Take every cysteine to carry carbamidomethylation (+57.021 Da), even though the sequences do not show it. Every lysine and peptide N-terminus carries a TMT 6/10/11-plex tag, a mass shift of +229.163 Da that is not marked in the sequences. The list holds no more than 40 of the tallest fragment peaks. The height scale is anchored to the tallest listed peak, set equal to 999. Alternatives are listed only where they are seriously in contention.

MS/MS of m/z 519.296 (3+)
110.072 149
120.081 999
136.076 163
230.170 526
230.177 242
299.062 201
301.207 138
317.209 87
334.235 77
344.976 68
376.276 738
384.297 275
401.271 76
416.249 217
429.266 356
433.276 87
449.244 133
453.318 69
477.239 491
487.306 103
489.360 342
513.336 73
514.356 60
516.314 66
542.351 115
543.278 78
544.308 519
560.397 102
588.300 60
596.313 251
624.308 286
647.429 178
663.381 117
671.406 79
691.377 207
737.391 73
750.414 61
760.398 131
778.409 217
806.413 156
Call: WQFSMSAIK
How sure: near certain, 99%
Formula: C67[13C]8H116N14[15N]2O17S | Matched intensity: 53% | Cleavages seen: 8 of 8 | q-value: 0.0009 | Protein: Transcription elongation regulator 1 (TCERG1, O14776) | Observed mass: 1554.866 Da | Order not fixed by the main ion series: none
Peak assignments: 376.28 is y1, 489.36 is y2, 560.40 is y3, 647.43 is y4, 416.25 is b1, 544.31 is b2, 691.38 is b3, 778.41 is b4, 760.40 is b4-H2O, 516.31 is a2, 663.38 is a3, 750.41 is a4, 120.08 is immonium F, 230.17 is cleaved tag

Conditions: The sample originates from Homo sapiens. Sample details: run type: fraction series; material: cells; fraction: 8. Proteins were subjected to digestion with trypsin. For these measurements the instrument was Q Exactive HF and fragmentation was done by HCD.